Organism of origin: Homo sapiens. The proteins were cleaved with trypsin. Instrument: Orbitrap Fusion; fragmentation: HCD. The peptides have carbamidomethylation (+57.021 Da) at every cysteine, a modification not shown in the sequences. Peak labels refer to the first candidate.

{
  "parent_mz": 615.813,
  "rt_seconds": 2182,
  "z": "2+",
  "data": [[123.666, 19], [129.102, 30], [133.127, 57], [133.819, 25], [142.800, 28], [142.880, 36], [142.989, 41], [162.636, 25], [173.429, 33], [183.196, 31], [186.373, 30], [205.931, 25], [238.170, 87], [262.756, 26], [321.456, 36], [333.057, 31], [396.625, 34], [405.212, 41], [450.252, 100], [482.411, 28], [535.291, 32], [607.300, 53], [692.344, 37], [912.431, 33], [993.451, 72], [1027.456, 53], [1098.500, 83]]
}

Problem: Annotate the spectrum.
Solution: y2 +SK(+4) = 238.170; y4 +PD = 450.252; y6 +NQ = 692.344; y8 +GY = 912.431; y9 +D = 1027.456; y10 +A = 1098.500; b9 = 993.451; y1-H2O = 133.127; p-NH3^2+ = 607.300

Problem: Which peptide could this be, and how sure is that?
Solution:
* K(+4)ADGYNQPDSK(+4) - 0.99